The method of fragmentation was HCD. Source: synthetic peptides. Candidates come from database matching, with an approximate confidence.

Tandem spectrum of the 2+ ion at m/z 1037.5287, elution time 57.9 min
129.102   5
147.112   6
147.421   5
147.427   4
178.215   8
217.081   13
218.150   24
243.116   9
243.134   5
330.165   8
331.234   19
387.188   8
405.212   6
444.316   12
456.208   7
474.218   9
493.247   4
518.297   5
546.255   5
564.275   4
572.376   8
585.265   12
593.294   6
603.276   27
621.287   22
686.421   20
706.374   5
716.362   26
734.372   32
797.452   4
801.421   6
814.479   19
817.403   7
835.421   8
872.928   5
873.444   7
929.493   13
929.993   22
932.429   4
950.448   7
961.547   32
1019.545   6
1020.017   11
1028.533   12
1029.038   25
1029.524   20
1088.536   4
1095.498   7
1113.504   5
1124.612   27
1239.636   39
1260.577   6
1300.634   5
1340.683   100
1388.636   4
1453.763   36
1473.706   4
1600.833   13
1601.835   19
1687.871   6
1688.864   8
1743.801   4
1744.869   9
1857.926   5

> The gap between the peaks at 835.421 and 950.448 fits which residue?
They sit 115.027 apart, and that matches aspartate (D) (residue mass 115.027).

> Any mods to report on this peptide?
The answer is no.

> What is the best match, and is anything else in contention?
  SELGSFITDYFQNQLLAK | near certain, 99%

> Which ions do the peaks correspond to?
147.11 -> y1 +K, 218.15 -> y2 +A, 331.23 -> y3 +L, 444.32 -> y4 +L, 572.38 -> y5 +Q, 686.42 -> y6 +N, 814.48 -> y7 +Q, 961.55 -> y8 +F, 1124.61 -> y9 +Y, 1239.64 -> y10 +D, 1340.68 -> y11 +T, 1453.76 -> y12 +I, 1600.83 -> y13 +F, 1687.87 -> y14 +S, 1744.87 -> y15 +G, 929.49 -> y16++ +L, 217.08 -> b2 +SE, 330.17 -> b3 +L, 387.19 -> b4 +G, 474.22 -> b5 +S, 621.29 -> b6 +F, 734.37 -> b7 +I, 835.42 -> b8 +T, 950.45 -> b9 +D, 1113.50 -> b10 +Y, 1260.58 -> b11 +F, 1388.64 -> b12 +Q, 1743.80 -> b15 +NQL, 129.10 -> y1-H2O, 797.45 -> y7-NH3, 456.21 -> b5-H2O, 603.28 -> b6-H2O, 716.36 -> b7-H2O, 817.40 -> b8-H2O, 932.43 -> b9-H2O, 1095.50 -> b10-H2O, 593.29 -> a6, 706.37 -> a7, 1028.53 -> p-H2O++, 243.13 -> internal EL, 405.21 -> internal LGSF, 929.99 -> y16++ 13C, 1029.04 -> p-H2O++ 13C, 1601.84 -> y13 13C, 1688.86 -> y14 13C

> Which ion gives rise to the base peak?
m/z 1340.683 is labelled y11, which refers to the last 11 residues (TDYFQNQLLAK), charge 1+.

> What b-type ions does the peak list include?
b2, b3, b4, b5, b6, b7, b8, b9, b10, b11, b12 and b15.